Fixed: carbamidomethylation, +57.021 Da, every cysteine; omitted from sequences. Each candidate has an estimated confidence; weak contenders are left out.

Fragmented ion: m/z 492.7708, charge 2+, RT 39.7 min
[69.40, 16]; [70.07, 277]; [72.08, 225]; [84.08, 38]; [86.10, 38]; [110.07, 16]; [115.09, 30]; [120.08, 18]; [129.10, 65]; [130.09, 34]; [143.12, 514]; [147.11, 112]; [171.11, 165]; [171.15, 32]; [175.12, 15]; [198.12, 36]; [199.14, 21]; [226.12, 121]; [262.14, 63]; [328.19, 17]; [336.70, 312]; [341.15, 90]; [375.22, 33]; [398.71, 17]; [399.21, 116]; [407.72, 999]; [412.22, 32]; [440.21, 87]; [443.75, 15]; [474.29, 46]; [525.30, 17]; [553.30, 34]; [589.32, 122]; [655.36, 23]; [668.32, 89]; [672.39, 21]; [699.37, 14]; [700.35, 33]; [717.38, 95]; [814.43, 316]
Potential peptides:
- AVPQDVLDK	99%
PTMs: none
Theoretical neutral mass: 983.5288 Da
Mass error: -1.7 ppm
Share of listed intensity explained: 87%
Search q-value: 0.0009
Measured neutral mass: 983.527 Da
Stretches of unproven order: A1-V2
Fragment annotation: 70.07 is imm. P; 72.08 is imm. V; 84.08 is imm. K-NH3; 86.10 is imm. L/I; 129.10 is y_1-H2O; 130.09 is y_1-NH3; 143.12 is a_2; 147.11 is y_1; 171.11 is b_2; 198.12 is internal-PQ-CO; 226.12 is internal-PQ; 262.14 is y_2; 328.19 is internal-DVL; 341.15 is internal-PQD; 375.22 is y_3; 398.71 is y_7-H2O++; 399.21 is y_7-NH3++; 407.72 is y_7++; 440.21 is internal-VPQD; 474.29 is y_4; 553.30 is internal-PQDVL; 589.32 is y_5; 668.32 is internal-PQDVLD; 699.37 is y_6-H2O; 700.35 is y_6-NH3; 717.38 is y_6; 814.43 is y_7

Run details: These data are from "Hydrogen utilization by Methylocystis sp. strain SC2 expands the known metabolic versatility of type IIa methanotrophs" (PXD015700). This sample is of Methylocystis hydrogenophila origin. The peptides come from proteins digested with trypsin. Acquisition was done on Q Exactive.